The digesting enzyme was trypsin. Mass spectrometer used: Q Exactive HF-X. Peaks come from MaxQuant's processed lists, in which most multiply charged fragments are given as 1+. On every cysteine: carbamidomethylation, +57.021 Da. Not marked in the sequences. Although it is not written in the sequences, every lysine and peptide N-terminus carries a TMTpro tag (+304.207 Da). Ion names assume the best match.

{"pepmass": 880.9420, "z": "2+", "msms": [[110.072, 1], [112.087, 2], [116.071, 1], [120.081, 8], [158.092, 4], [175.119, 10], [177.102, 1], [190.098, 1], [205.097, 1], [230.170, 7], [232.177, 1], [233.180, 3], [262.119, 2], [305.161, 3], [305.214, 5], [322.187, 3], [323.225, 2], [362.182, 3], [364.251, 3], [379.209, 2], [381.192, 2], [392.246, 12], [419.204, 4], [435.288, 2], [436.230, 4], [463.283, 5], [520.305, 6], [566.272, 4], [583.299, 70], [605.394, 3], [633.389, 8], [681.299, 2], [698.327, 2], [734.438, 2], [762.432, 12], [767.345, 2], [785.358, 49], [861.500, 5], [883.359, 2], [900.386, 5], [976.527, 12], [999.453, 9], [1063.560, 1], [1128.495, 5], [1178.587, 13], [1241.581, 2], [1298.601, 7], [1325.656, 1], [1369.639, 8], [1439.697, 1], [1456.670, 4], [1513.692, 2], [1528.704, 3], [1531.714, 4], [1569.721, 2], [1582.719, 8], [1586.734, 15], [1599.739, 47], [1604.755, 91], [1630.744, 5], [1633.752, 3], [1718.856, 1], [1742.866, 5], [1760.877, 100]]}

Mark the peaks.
{"y1": 175.12, "y2": 322.19, "y3": 379.21, "y4": 436.23, "y5": 583.30, "y6": 698.33, "y7": 785.36, "y8": 900.39, "y9": 999.45, "y10": 1128.50, "y11": 1241.58, "y12": 1298.60, "y13": 1369.64, "b1": 392.25, "b2": 463.28, "b3": 520.31, "b4": 633.39, "b5": 762.43, "b6": 861.50, "b7": 976.53, "b8": 1063.56, "b9": 1178.59, "b10": 1325.66, "b12": 1439.70, "y1-NH3": 158.09, "y2-NH3": 305.16, "y3-NH3": 362.18, "y4-NH3": 419.20, "y5-NH3": 566.27, "y6-NH3": 681.30, "y7-H2O": 767.35, "y8-NH3": 883.36, "a1": 364.25, "a2": 435.29, "a4": 605.39, "a5": 734.44, "precursor": 1760.88, "FG-CO internal": 177.10, "FG internal": 205.10, "FGG internal": 262.12, "immonium R-NH3": 112.09, "immonium F": 120.08, "intact tag": 305.21}

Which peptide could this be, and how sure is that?
SAGLEVDSDFGGFR (confidence 99%)

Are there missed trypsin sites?
No, none.

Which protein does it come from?
Apoptosis-inducing factor 1, mitochondrial (AIFM1, A0A9F2WLA6), residues 355 to 368.

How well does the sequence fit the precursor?
Compared with the calculated m/z (880.9424), the error amounts to -0.4 ppm.

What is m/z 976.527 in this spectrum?
You are looking at b7 at m/z 976.527, which corresponds to the first 7 residues (SAGLEVD), charge 1+.